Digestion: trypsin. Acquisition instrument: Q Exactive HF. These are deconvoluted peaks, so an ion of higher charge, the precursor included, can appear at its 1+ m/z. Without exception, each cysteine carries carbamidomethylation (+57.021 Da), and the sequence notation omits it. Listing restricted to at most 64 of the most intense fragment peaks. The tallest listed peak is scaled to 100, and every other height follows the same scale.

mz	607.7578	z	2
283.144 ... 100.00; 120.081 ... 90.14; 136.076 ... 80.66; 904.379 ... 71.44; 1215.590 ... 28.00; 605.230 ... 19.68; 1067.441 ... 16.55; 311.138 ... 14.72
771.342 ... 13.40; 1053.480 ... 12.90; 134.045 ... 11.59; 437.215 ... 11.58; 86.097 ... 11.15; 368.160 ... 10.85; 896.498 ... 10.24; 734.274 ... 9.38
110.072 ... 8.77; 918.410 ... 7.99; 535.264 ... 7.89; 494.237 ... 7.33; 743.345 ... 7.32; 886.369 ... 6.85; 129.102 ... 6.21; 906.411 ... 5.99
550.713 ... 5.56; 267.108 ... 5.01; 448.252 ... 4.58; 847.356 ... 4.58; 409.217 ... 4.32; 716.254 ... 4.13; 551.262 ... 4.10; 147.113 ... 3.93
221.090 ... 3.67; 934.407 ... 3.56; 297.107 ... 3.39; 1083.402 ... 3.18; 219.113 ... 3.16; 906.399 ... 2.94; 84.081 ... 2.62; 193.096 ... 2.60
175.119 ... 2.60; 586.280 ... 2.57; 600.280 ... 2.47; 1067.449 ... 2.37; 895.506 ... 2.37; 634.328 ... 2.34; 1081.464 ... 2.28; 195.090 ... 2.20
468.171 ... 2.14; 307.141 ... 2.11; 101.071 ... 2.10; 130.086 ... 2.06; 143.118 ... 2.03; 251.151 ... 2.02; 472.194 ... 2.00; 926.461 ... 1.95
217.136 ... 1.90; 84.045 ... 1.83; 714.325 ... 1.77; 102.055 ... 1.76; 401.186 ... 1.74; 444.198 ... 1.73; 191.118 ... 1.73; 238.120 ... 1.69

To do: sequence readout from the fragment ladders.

The precursor at m/z 607.7578, charge 2+, has a neutral mass of 1213.501 Da.

y ions in order from the C-terminus, measured from water plus a proton (19.018):
y1 134.045: +115.027 = D
y2 297.107: +163.062 = Y
y? 468.171: +171.064 = a gap, perhaps G + N
y? 605.230: +137.059 = H
y? 734.274: +129.044 = E
y? 847.356: +113.082 = L/I
y? 904.379: +57.023 = G
y? 1067.441: +163.062 = Y
Beyond the last y ion, up to the whole peptide (MH+): 147.07 = F

b series read N-terminus first; origin at a proton (1.007):
b2 311.138: +310.131 = a gap, perhaps F + Y
b3 368.160: +57.022 = G
b? 918.410: +550.250 = an unresolved gap
b? 1081.464: +163.054 = Y
Whole peptide (MH+, less water) minus the last b ion: 115.03 = D

Combined: FYGLEH[gap 171.064]YD. These steps give only the mass of each gap. L = Leu or Ile.

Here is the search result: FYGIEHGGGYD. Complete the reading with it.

Gap 171.064 -> GGG (171.064)
Its calculated mass is 1213.504 Da, and the precursor gives 1213.501.

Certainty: almost certain, 99%
Assignments: imm. E-H2O = 84.045 | imm. L/I = 86.097 | imm. E = 102.055 | imm. H = 110.072 | imm. F = 120.081 | y(1) = 134.045 | imm. Y = 136.076 | internal YG-CO = 193.096 | internal YG = 221.090 | internal EH = 267.108 | a(2) = 283.144 | y(2) = 297.107 | b(2) = 311.138 | b(3) = 368.160 | internal GIEH = 437.215 | y(5) = 468.171 | y(6) = 605.230 | y(7) = 734.274 | y(8) = 847.356 | y(9)-H2O = 886.369 | y(9) = 904.379 | b(9) = 918.410 | a(10) = 1053.480 | y(10) = 1067.441 | b(10) = 1081.464